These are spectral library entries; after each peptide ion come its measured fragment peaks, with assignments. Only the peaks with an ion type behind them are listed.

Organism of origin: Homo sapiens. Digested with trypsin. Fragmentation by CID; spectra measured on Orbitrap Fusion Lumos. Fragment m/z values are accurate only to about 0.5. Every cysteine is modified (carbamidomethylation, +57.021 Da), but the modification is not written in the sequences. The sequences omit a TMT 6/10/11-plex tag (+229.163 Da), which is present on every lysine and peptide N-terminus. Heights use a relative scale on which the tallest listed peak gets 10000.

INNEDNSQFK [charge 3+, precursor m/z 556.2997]
326.44;1214 (y3++)
343.32;442 (b1)
370.02;1097 (y4++)
376.35;6947 (y1)
377.34;1958 (y1 isotope)
457.42;503 (b2)
465.53;1560 (b6++)
500.10;3224 (b7-H2O++)
509.08;8189 (b7++)
523.48;10000 (y2)
550.69;3334 (parent-H2O+++)
564.18;2511 (b8-H2O++)
571.42;462 (b3)
572.67;1121 (b8++)
646.29;1569 (b9++)
651.51;1575 (y3)
700.45;1252 (b4)
815.50;823 (b5)
929.51;883 (b6)
1016.56;326 (b7)
Posterior probability: 0.99

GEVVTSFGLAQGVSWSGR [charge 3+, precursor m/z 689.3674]
319.26;3394 (y3)
505.35;5812 (y4)
560.29;3909 (b9++)
592.37;7901 (y5)
593.37;3089 (y5 isotope)
596.15;10000 (b10++)
614.44;2616 (b4)
633.30;2029 (y12++)
660.22;1879 (b11++)
674.40;1567 (y6-NH3)
715.55;1465 (b5)
730.36;1264 (y7-H2O)
737.86;4366 (b13++)
748.52;8515 (y7)
749.44;5000 (y7 isotope)
772.72;2027 (b14-H2O++)
876.50;2510 (y8)
947.59;1371 (y9)
1006.60;2078 (b8)
Posterior probability: 0.99